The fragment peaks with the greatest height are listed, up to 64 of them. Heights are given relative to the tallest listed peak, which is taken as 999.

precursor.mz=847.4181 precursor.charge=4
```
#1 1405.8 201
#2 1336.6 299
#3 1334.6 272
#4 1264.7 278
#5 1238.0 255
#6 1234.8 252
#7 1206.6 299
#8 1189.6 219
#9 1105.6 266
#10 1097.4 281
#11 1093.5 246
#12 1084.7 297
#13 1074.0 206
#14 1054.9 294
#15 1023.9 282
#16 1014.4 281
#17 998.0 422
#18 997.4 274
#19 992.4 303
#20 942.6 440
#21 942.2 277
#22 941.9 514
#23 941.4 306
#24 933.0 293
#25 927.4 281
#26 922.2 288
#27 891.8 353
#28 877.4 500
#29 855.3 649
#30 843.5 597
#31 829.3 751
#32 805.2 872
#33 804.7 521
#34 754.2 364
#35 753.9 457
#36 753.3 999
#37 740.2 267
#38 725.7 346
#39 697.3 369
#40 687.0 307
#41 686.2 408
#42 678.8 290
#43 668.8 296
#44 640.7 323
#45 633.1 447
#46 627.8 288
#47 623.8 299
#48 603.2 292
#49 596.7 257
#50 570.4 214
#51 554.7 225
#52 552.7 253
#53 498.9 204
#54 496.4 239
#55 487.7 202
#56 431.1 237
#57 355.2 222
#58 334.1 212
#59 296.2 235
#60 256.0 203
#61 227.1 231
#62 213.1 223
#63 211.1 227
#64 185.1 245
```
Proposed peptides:
1. DPNEKRDH(+57.02)MVLLEFVTAAGITHGMDELYK (25%)
2. DPNEK(+57.02)RDHMVLLEFVTAAGITHGMDELYK (20%)
3. DPNEKRDHM(+57.02)VLLEFVTAAGITHGMDELYK (15%)
4. DPNEKRD(+57.02)HMVLLEFVTAAGITHGMDELYK (5%)
Measured neutral mass: 3385.643 Da
Identified fragments (first sequence):
- 334.1: y5++
- 992.4: y8 +HGM
- 1093.5: y9 +T
- 1206.6: y10 +I
- 1334.6: y12 +AG
- 1405.8: y13 +A
- 753.9: y14++ +T
- 877.4: y16++ +FV
- 941.9: y17++ +E
- 998.0: y18++ +L
- 1054.9: y19++ +L
- 213.1: b2 +DP
- 740.2: b6
- 640.7: b10++
- 753.3: b12++ +LL
- 891.8: b14++ +EF
- 185.1: a2
- 855.3: y7 or b7

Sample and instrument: Sample species: Arabidopsis thaliana. Digestion of the proteins employed trypsin. The mass spectrometer used for acquisition was Orbitrap Fusion. Fragment masses are of low resolution, good to about 0.5 m/z.